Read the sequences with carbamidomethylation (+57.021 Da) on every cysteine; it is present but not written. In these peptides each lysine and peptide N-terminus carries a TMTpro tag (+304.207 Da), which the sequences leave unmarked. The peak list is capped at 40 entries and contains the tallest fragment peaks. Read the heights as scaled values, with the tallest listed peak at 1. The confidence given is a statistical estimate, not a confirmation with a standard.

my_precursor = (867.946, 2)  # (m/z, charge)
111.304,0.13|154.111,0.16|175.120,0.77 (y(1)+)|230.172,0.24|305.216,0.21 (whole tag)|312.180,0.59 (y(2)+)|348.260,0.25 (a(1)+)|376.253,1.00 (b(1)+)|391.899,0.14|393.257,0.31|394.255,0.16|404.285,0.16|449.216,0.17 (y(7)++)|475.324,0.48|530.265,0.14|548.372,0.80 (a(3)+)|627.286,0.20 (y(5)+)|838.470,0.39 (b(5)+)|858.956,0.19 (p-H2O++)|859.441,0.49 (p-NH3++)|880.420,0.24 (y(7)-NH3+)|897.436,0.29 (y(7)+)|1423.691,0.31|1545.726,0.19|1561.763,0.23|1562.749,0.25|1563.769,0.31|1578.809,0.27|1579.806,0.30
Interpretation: ALSFDNRGEEHR
How sure: 0.90
Theoretical neutral mass: 1733.8770 Da
Intensity explained: 60%
Bonds covered: 5 of 11
From protein: Protein kinase C epsilon type (Prkce, P16054)
Neutral mass: 1733.877 Da

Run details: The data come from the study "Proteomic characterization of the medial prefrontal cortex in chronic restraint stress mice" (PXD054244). The biological material was derived from Mus musculus. Sample details: material: medial prefrontal cortex. Protease: trypsin. Run on Orbitrap Fusion Lumos.